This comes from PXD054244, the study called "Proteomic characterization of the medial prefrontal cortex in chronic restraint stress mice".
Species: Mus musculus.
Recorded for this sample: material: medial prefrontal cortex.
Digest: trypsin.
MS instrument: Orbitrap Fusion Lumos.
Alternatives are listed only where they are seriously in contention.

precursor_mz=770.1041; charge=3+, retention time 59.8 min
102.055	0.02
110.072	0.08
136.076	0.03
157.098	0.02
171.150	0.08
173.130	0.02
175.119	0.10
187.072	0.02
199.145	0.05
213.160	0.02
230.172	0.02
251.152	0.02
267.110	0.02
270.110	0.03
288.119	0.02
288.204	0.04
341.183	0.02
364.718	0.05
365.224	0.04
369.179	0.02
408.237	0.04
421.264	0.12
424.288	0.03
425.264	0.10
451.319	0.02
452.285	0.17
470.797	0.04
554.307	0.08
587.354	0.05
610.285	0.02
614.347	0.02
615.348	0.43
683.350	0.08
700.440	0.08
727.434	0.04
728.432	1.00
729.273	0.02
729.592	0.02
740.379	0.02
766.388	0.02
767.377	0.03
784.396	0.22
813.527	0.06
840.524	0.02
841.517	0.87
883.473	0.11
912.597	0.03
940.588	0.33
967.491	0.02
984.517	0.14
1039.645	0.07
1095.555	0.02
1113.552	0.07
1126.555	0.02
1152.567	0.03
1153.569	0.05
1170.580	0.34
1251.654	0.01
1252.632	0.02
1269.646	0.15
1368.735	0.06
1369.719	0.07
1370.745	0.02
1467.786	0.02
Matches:
- (tmtpro)-FYLLVVVGETVTEEHLR | near certain, 99%
Formula: C101[13C]7H171N23[15N]2O30
Mass error: +4.6 ppm
Bonds covered: 16 of 16
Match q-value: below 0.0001
From protein: Microtubule-associated protein 1B (Map1b, P14873)
Measured neutral mass: 2307.290 Da
Assignments:
728.432 b3+
841.517 b4+
615.348 b2+
1170.580 y10+
940.588 b5+
784.396 y6+
452.285 b1+
1269.646 y11+
984.517 y8+
883.473 y7+
175.119 y1+
425.264 y3+
554.307 y4+
683.350 y5+
700.440 a3+
171.150 internal VV-CO
110.072 H immonium
1039.645 b6+
1113.552 y9+
813.527 a4+
587.354 a2+
199.145 internal VV
408.237 y3-NH3+
288.204 y2+
136.076 Y immonium
767.377 y6-NH3+
424.288 a1+
270.110 internal GET-H2O
1152.567 y10-H2O+
912.597 a5+
187.072 internal GE
267.110 internal EH
102.055 E immonium
967.491 y8-NH3+
251.152 internal HL
288.119 internal GET
766.388 y6-H2O+
213.160 internal LV
1252.632 y11-NH3+
157.098 internal VG
1095.555 y9-H2O+
1467.786 y13+